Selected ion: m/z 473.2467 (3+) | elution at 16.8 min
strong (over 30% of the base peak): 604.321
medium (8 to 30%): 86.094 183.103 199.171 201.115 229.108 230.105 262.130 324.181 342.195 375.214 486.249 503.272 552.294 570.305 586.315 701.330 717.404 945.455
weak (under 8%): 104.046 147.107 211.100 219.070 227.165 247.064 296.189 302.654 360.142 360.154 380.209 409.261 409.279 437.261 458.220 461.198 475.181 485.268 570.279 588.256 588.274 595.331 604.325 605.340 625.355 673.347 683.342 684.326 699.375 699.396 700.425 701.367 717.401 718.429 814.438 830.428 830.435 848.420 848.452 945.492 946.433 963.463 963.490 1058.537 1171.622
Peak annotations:
| m/z | ion |
|---|---|
| 503.272 | y4 |
| 604.325 | y5 +T |
| 717.404 | y6 +L |
| 848.452 | y7 +M |
| 963.490 | y8 +D |
| 595.331 | y10^2 +LL |
| 570.305 | b5 |
| 701.367 | b6 +M |
| 814.438 | b7 +L |
| 485.268 | y4-H2O |
| 486.249 | y4-NH3 |
| 586.315 | y5-H2O |
| 699.396 | y6-H2O |
| 830.435 | y7-H2O |
| 945.455 | y8-H2O |
| 1058.537 | y9-H2O |
| 1171.622 | y10-H2O |
| 552.294 | b5-H2O |
| 683.342 | b6-H2O |
| 458.220 | int(TQLD) |
| 86.094 | immonium L/I |
Candidate sequences:
- EVLLDMLTQLDK	low
- EVILDMLTQLDK	low
Measured neutral mass: 1416.718 Da

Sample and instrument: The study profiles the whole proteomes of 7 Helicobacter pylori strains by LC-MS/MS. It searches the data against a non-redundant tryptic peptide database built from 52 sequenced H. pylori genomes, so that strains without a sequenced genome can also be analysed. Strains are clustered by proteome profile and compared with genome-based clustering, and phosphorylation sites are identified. Sample conditions: organism: Helicobacter pylori. Proteins were subjected to digestion with trypsin.